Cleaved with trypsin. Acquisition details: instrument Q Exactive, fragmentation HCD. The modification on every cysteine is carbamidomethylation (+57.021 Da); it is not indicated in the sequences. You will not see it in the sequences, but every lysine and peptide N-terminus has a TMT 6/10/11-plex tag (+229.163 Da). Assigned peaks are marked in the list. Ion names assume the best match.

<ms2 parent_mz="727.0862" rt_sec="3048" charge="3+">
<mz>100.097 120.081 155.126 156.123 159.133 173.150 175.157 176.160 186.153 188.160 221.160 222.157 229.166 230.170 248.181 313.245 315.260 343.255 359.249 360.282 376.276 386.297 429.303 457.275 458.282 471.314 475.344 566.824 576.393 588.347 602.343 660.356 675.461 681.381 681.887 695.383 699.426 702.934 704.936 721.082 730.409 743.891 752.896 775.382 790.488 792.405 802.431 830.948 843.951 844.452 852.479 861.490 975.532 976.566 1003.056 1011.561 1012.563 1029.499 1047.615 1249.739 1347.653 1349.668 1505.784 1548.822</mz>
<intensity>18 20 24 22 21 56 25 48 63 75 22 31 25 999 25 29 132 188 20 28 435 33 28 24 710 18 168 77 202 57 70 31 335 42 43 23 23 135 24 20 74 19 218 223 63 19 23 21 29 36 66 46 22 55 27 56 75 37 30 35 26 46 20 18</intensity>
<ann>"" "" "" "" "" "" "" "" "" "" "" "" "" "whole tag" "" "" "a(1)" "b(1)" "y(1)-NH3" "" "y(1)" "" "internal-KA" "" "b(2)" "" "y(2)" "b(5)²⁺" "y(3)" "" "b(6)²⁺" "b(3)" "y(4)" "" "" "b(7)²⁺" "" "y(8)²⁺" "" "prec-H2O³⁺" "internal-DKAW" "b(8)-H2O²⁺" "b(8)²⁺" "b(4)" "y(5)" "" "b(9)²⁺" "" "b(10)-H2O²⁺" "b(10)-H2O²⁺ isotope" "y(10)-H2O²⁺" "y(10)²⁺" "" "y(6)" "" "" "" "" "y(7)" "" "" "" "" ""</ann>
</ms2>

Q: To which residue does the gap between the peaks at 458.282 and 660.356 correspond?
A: A residue mass of 202.074, that of tryptophan (W) with oxidation, matches the observed gap of 202.074.

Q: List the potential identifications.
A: LDW[Oxidation]DKAWDVTVK [good]

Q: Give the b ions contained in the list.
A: b1, b2, b3, b4, b5, b6, b7, b8 and b9.

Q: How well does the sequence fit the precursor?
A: Calculated m/z: 727.0837; error: +3.4 ppm.

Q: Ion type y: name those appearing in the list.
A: y1, y2, y3, y4, y5, y6, y7, y8 and y10.